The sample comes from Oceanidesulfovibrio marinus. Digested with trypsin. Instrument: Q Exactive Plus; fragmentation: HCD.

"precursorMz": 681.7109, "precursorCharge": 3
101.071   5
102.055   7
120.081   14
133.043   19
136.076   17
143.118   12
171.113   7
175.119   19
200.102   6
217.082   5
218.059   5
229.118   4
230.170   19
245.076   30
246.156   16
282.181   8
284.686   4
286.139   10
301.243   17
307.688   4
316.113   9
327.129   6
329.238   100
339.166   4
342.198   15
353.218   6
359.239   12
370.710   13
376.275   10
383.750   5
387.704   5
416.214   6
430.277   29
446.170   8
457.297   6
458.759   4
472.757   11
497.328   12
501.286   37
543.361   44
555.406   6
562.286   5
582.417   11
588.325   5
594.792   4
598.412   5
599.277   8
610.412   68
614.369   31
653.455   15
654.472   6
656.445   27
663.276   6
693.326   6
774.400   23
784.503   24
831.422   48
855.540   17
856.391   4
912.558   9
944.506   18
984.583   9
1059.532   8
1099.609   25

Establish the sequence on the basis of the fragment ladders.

The neutral mass calculated from the precursor m/z 681.7109 and charge 3+ is 2042.111 Da.

y ladder as read from the C-terminus, with water plus a proton (19.018) as the base:
y1 175.119: +156.101 = R
y2 246.156: +71.037 = A
y3 359.239: +113.083 = L/I
y4 430.277: +71.038 = A
y5 543.361: +113.084 = L/I
y6 656.445: +113.084 = L/I
y7 784.503: +128.058 = Q
y8 855.540: +71.037 = A
y9 984.583: +129.043 = E
y10 1099.609: +115.026 = D
From the final y ion to the whole peptide (MH+): 943.51 = a gap, left open

b series, N-terminal residue first, counted from a proton (1.007):
b? 501.286: +500.279 = a gap, perhaps D + R, after taking off the terminal +229.16
b? 614.369: +113.083 = L/I
b? 774.400: +160.031 = C(+57.02)
b? 831.422: +57.022 = G
b? 944.506: +113.084 = L/I
b? 1059.532: +115.026 = D

Putting the steps together: (500.279 Da)LC[+57.0215]GLDEAQLLALAR. This is not a full sequence. L = Leu or Ile.

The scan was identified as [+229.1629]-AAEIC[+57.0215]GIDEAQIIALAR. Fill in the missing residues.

Gap 500.279 -> [+229.1629]-AAE (500.280)
Its calculated mass is 2042.103 Da, and the precursor gives 2042.111.

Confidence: 99%
Interpreted peaks: Q immonium 101.071 | E immonium 102.055 | C(cam) immonium 133.043 | int GI-CO 143.118 | int GI 171.113 | y1 175.119 | int AQ 200.102 | int DE-CO 217.082 | int C[+57.0215]G 218.059 | int ID 229.118 | whole tag 230.170 | int DE 245.076 | y2 246.156 | int GID 286.139 | int DEA 316.113 | y3 359.239 | y4 430.277 | int C[+57.0215]GID 446.170 | b3 501.286 | y5 543.361 | b4 614.369 | y6 656.445 | b5 774.400 | y7 784.503 | b6 831.422 | y8 855.540 | b7 944.506 | y9 984.583 | b8 1059.532 | y10 1099.609
Probable co-eluting peptide: [+229.1629]-TAC[+57.0215]MYIC[+57.0215]PNDLM[+15.9949]ILDPDEM[+15.9949]R [z=4] - b3 562.286 | y5 663.276 | b4 693.326 | b5 856.391